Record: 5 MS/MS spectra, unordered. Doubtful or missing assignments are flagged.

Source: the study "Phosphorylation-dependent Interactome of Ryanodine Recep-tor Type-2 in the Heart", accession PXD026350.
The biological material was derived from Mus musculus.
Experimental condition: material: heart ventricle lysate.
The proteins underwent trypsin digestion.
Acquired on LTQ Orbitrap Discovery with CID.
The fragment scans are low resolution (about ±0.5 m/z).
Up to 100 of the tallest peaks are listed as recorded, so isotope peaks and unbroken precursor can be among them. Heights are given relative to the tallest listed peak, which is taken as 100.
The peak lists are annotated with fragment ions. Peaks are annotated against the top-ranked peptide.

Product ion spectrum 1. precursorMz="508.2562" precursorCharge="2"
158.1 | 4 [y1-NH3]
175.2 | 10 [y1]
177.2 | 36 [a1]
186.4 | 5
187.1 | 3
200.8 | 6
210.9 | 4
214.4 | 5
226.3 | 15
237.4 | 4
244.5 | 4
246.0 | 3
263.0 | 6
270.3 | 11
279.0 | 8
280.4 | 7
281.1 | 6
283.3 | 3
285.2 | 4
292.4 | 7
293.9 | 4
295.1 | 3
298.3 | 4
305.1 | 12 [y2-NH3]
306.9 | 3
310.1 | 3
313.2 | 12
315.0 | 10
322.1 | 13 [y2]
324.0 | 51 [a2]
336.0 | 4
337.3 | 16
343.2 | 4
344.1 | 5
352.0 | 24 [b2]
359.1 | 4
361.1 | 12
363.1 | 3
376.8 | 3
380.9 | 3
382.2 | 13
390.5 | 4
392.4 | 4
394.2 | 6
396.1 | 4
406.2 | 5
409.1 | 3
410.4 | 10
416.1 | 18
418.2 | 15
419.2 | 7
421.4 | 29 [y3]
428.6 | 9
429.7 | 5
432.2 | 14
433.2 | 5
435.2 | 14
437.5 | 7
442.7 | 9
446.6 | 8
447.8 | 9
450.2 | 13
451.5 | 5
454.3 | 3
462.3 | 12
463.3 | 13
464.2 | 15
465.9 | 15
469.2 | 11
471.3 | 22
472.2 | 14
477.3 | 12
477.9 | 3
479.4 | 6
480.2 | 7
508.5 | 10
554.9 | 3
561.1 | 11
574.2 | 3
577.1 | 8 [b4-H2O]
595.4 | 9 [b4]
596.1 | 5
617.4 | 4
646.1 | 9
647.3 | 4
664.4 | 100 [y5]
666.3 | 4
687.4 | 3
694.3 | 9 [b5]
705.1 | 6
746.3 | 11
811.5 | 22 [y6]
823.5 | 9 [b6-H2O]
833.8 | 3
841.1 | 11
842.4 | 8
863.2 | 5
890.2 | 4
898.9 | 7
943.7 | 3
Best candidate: (cam)-FFNEVFR
P(correct): 70%
Other possibilities: n/a

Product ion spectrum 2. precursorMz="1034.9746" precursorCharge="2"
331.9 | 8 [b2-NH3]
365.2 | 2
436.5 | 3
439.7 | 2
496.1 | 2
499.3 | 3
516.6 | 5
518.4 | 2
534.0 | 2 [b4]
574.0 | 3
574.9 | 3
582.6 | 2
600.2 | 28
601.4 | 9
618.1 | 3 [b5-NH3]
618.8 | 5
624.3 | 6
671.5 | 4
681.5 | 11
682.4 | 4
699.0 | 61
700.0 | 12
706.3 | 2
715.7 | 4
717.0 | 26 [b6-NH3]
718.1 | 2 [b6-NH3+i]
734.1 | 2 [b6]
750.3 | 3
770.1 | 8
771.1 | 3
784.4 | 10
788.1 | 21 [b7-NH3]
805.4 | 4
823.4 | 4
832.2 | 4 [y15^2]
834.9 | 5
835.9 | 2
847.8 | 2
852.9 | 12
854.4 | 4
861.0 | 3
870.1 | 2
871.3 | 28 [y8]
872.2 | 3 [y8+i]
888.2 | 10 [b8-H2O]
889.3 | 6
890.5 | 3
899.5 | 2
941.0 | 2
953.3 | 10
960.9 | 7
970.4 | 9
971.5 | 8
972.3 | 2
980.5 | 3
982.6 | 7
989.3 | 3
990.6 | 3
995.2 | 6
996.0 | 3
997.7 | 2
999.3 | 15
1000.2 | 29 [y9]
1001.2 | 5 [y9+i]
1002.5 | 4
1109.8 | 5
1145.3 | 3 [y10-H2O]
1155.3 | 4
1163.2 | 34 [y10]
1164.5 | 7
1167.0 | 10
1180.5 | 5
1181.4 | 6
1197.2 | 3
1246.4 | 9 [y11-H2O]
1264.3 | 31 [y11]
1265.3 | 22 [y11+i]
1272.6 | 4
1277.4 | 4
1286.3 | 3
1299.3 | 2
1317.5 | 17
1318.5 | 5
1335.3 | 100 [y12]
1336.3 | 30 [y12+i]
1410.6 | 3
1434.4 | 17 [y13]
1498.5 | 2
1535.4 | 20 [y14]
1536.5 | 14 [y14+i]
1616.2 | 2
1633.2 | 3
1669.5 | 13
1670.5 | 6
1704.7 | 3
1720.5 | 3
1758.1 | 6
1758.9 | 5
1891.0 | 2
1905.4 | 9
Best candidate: (cam)-QYGQTVATYESC(cam)STAAFK
P(correct): 55%
Other possibilities: n/a

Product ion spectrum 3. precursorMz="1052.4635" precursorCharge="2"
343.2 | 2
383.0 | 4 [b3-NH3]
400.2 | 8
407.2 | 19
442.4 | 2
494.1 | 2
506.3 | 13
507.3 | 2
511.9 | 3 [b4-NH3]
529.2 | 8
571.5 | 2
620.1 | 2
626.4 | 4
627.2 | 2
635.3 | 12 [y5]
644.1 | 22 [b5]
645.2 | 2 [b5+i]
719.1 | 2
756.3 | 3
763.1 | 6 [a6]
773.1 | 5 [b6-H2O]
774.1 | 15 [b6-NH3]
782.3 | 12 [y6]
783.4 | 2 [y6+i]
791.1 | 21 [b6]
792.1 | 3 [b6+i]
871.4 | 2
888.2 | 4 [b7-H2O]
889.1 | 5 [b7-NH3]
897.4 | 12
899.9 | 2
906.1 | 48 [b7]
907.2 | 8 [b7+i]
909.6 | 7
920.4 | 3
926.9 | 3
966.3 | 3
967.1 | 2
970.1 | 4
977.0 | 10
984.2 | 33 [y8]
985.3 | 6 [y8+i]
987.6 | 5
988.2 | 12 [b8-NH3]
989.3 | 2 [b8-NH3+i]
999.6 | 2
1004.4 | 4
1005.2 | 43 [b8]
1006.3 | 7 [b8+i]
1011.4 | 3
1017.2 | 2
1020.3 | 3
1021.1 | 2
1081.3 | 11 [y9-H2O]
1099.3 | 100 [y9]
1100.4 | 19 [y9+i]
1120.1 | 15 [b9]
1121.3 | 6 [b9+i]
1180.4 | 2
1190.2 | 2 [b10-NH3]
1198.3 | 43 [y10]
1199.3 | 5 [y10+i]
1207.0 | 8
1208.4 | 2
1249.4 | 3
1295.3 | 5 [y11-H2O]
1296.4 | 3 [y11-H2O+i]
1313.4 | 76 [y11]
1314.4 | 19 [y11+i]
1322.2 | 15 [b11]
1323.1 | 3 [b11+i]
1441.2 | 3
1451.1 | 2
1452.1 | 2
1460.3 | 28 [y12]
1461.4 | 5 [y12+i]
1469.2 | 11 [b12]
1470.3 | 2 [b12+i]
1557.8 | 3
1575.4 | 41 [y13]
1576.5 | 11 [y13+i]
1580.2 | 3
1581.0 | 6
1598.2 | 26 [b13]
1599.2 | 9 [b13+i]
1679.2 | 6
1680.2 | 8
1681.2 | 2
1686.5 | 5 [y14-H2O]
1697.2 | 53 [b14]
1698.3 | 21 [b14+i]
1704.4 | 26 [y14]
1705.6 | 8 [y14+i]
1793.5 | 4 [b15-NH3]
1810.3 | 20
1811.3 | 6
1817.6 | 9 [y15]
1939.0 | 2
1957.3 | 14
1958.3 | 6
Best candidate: (cam)-NDLEDFDVDSDFEVLM(ox)K
P(correct): 70%
Other possibilities: n/a

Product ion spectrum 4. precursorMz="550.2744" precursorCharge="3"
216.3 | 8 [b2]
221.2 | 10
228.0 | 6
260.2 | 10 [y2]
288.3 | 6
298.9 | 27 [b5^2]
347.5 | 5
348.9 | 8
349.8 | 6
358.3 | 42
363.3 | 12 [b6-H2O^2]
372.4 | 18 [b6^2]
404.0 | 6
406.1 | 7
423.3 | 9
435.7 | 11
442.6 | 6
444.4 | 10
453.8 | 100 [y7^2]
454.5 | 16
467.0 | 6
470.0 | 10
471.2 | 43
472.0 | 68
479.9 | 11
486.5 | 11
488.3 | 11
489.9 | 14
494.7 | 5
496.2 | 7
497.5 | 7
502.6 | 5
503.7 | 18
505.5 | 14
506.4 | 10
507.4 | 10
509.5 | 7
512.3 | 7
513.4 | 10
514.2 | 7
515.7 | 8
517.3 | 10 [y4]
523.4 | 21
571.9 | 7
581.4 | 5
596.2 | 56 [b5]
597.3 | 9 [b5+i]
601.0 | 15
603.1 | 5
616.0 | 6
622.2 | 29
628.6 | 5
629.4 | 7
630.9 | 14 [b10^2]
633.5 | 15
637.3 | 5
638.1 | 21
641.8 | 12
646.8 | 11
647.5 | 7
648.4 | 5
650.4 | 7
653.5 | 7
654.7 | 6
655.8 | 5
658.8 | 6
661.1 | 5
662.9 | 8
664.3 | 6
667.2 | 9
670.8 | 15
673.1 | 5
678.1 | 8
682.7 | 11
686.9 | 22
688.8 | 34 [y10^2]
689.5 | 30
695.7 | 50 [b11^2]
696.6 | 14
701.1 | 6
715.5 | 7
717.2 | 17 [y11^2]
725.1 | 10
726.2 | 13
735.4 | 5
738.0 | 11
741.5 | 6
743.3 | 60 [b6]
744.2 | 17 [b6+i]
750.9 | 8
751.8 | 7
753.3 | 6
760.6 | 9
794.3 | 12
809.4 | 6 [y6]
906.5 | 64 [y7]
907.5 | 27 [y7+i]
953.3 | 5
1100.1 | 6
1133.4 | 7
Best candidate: SKGEH(cam)FPYEQEIK
P(correct): 40%
Other possibilities: (cam)-SKGEHFPYEQEIK, probability 25%; SKGE(cam)HFPYEQEIK, probability 5%
The peaks do not settle the modification site.

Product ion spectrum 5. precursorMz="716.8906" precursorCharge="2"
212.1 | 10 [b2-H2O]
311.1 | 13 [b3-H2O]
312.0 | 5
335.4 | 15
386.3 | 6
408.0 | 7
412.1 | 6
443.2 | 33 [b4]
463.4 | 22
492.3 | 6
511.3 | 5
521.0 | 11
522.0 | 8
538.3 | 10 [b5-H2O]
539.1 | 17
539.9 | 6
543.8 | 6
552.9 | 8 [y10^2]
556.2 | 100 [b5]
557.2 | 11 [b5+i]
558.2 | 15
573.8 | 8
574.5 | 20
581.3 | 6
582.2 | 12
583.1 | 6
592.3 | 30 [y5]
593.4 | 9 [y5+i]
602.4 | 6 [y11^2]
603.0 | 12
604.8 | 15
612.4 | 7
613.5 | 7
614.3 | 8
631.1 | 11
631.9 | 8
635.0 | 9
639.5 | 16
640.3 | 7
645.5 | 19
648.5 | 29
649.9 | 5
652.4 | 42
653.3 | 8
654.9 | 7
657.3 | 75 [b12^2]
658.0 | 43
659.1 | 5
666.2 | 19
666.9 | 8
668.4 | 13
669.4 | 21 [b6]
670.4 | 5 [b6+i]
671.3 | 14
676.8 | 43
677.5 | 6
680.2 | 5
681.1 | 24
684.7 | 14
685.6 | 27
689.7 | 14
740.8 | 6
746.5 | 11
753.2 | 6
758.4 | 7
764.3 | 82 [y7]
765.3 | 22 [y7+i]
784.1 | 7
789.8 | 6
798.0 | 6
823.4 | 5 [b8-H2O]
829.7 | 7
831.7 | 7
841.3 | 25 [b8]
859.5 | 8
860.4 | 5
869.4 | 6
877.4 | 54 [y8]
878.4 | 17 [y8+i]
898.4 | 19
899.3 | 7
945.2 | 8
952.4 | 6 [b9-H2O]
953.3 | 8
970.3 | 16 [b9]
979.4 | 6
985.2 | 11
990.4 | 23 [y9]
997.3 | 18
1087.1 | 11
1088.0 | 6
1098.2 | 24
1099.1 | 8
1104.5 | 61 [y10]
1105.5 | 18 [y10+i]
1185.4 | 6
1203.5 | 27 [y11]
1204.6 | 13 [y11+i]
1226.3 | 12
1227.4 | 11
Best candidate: (cam)-ATVNLLGDEKKST
P(correct): 55%
Other possibilities: n/a